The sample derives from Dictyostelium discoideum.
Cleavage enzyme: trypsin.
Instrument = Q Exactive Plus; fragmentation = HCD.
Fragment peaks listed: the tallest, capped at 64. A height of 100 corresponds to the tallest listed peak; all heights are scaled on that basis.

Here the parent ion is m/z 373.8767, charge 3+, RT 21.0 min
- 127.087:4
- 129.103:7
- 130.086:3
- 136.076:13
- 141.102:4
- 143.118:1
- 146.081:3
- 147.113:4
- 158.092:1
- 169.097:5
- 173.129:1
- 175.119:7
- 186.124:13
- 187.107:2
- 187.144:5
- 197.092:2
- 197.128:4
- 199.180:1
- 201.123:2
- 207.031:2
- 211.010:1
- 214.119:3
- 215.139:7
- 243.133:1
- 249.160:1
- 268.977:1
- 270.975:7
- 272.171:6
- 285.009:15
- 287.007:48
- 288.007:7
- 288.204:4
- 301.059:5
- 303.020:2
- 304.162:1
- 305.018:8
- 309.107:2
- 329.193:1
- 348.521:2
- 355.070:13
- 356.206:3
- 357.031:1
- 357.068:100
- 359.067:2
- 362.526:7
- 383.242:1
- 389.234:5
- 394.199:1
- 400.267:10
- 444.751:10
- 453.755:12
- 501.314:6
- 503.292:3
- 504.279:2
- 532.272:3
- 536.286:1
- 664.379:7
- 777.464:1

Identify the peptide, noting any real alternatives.
NVELYTPRK 0.99

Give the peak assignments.
mz,ion
129.103,y1-H2O
130.086,y1-NH3
136.076,imm. Y
147.113,y1
186.124,a2
197.092,b2-NH3
214.119,b2
383.242,y3-NH3
389.234,y6^2
400.267,y3
444.751,y7-H2O^2
453.755,y7^2
501.314,y4
503.292,y8^2
664.379,y5
777.464,y6

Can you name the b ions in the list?
b2.

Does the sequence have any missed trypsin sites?
n = 1; after R8.

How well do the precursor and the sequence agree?
With a calculated m/z of 373.8767, the error comes to -0.1 ppm.

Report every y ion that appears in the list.
y1, y3, y4, y5, y6, y7 and y8.